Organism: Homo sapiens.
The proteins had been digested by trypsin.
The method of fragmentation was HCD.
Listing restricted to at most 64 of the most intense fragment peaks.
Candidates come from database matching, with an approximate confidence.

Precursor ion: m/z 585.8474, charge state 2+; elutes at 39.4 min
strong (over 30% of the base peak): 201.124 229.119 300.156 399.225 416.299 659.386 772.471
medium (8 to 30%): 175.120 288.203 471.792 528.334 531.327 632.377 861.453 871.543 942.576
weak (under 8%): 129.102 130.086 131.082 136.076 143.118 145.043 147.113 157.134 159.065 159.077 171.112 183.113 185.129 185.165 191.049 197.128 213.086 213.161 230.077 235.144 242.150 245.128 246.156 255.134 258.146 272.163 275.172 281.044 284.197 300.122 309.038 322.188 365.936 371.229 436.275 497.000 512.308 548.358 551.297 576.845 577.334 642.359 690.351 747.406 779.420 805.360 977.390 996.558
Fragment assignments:
  175.120 y1
  288.203 y2
  416.299 y3
  531.327 y4
  659.386 y5
  772.471 y6
  871.543 y7
  436.275 y7++
  942.576 y8
  471.792 y8++
  528.334 y9++
  229.119 b2
  300.156 b3
  399.225 b4
  512.308 b5
  642.359 y5-NH3
  201.124 a2
  272.163 a3
  371.229 a4
  576.845 parent-H2O++
  577.334 parent-NH3++
  143.118 AV-CO internal
  157.134 LA-CO internal
  171.112 AV internal
  185.129 LA internal
  185.165 VL-CO internal
  213.161 VL internal
  242.150 LQ internal
  284.197 LAV internal
Interpretation: DLAVLQDKLR [firm, 99%]
PTMs: none | Monoisotopic mass: 1169.6768 Da | Mass error: +2.9 ppm | Intensity explained: 81% | Protein match: Disabled homolog 2-interacting protein (DAB2IP, Q5VWQ8) | Location: 1041-1050 | Taxon: Homo sapiens | Neutral mass: 1169.680 Da | Residues the ladder does not order: none